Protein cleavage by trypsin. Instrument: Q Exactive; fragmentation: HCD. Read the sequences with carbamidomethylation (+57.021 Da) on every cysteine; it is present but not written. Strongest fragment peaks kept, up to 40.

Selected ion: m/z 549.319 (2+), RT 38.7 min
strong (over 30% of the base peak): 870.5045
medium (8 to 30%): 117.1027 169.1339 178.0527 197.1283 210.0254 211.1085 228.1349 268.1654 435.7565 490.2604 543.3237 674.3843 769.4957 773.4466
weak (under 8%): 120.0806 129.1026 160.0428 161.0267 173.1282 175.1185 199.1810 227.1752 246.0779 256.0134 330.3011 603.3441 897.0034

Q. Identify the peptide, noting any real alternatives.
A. VQPVAISVER 0.99

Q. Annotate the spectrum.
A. y1 175.1185 | y4 490.2604 | y5 603.3441 | y6 674.3843 | y7 773.4466 | y8 870.5045 | y8++ 435.7565 | b2 228.1349 | b2-NH3 211.1085 | PV-CO internal 169.1339 | PV internal 197.1283 | PVA internal 268.1654

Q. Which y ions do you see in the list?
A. y1, y4, y5, y6, y7 and y8.